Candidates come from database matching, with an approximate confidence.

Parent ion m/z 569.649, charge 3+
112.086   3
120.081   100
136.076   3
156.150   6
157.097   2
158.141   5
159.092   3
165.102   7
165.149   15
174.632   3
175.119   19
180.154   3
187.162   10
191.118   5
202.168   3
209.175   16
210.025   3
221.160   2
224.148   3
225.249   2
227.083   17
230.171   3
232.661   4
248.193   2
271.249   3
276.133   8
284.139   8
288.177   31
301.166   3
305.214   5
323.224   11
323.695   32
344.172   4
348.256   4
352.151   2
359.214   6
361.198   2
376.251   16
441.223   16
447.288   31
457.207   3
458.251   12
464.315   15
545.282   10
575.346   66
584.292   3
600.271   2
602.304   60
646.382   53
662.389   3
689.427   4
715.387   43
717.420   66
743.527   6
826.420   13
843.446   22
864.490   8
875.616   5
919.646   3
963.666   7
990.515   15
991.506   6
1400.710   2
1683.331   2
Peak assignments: 175.119 (y1) | 361.198 (y2) | 458.251 (y3) | 545.282 (y4) | 602.304 (y5) | 715.387 (y6) | 843.446 (y7) | 990.515 (y8) | 376.251 (b1) | 447.288 (b2) | 575.346 (b3) | 646.382 (b4) | 717.420 (b5) | 864.490 (b6) | 344.172 (y2-17) | 441.223 (y3-17) | 584.292 (y5-18) | 826.420 (y7-17) | 348.256 (a1) | 689.427 (a5) | 276.133 (internal FQ) | 284.139 (internal PW) | 112.086 (imm R-17) | 120.081 (imm F) | 159.092 (imm W) | 305.214 (whole tag)
Shortlist:
#1 (tmtpro)-AAQAAFQLGSPWR (prob. 99%)
Elemental formula: C72[13C]7H120N20[15N]2O20
Monoisotopic mass: 1705.9225 Da
Matched intensity: 70%
Backbone bonds with an ion: 12 of 12
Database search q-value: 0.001
Protein's organism: Rattus norvegicus
Neutral mass: 1705.925 Da
Order not shown by the fragments: none

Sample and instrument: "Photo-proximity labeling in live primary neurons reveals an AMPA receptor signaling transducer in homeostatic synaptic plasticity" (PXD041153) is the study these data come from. In terms of species, the sample is from Rattus norvegicus. Conditions of this sample: material: primary neurons. Digested with trypsin. What were the spectra measured on? Orbitrap Exploris 480. These are deconvoluted peaks, so an ion of higher charge, the precursor included, can appear at its 1+ m/z.